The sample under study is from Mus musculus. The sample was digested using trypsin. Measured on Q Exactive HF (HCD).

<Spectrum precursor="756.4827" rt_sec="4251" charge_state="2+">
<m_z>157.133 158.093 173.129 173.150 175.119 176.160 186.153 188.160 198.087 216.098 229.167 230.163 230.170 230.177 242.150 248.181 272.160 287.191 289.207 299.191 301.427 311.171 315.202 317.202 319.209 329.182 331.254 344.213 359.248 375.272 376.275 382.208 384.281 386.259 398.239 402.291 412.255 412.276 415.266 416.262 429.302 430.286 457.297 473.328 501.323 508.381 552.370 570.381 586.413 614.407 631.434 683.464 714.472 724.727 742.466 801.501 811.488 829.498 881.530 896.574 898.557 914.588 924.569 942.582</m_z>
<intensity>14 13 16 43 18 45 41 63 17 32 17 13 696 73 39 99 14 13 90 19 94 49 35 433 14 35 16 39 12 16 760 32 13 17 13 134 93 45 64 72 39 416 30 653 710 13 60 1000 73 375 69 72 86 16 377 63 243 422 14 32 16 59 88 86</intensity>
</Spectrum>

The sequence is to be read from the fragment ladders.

Since the precursor at m/z 756.4827 has charge 2+, its neutral mass is 1510.951 Da.

From a start of water plus a proton (19.018), the y ions read from the C-terminal end:
y1 376.275: +357.257 = K(+229.16)
y2 473.328: +97.053 = P
y3 570.381: +97.053 = P
y4 683.464: +113.083 = L/I
y6 898.557: +215.093 = possibly N + T, or Q + S (order not shown)
From the end of the y ladder to the whole peptide (MH+): 613.40 = unidentified residues

In the b series, reading runs from the N-terminus and begins at a proton (1.007):
b1 317.202: +316.195 = S with the terminal +229.16
b2 430.286: +113.084 = L/I
b3 501.323: +71.037 = A
b4 614.407: +113.084 = L/I
b5 742.466: +128.059 = Q
b6 829.498: +87.032 = S
b7 942.582: +113.084 = L/I
Interval from the last b ion to the full peptide (MH+ less H2O): 551.37 = unidentified residues

(tmt)-SLALQSLPPK(tmt) is the matched peptide, and its calculated mass is 1510.949 Da. The steps do not tell L from I, so the letters chosen there are not shown by the ladders.

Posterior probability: 99%
Ions assigned:
376.275	y1+ +K(tmt)
473.328	y2+ +P
570.381	y3+ +P
683.464	y4+ +L
898.557	y6+ +QS
317.202	b1+ +(tmt)-S
430.286	b2+ +L
501.323	b3+ +A
614.407	b4+ +L
742.466	b5+ +Q
829.498	b6+ +S
942.582	b7+ +L
359.248	y1-NH3+
552.370	y3-H2O+
881.530	y6-NH3+
412.276	b2-H2O+
811.488	b6-H2O+
924.569	b7-H2O+
289.207	a1+
402.291	a2+
586.413	a4+
714.472	a5+
801.501	a6+
914.588	a7+
198.087	internal-QS-H2O
216.098	internal-QS
242.150	internal-LQ
311.171	internal-LQS-H2O
329.182	internal-LQS
230.170	intact tag